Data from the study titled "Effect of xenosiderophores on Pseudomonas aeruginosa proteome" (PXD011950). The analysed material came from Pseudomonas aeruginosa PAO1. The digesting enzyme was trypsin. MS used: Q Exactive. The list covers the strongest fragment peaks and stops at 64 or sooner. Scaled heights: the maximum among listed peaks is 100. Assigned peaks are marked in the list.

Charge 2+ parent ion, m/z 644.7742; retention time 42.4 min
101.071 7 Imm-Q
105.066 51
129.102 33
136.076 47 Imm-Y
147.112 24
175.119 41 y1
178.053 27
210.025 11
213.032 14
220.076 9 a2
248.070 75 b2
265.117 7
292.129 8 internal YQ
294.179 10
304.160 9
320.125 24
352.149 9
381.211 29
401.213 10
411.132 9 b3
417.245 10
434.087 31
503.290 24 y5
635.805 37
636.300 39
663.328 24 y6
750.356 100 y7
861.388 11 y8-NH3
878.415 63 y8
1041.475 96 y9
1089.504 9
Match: SC[Carbamidomethyl]YQSC[Carbamidomethyl]GGTIR (firm, 99%)
PTMs: carbamidomethylation on C2 and carbamidomethylation on C6 | Elemental formula: C50H81N17O19S2 | Theoretical neutral mass: 1287.5336 Da | Error: +0.2 ppm | Cleavages seen: 6 of 10 | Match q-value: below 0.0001 | Species: Pseudomonas aeruginosa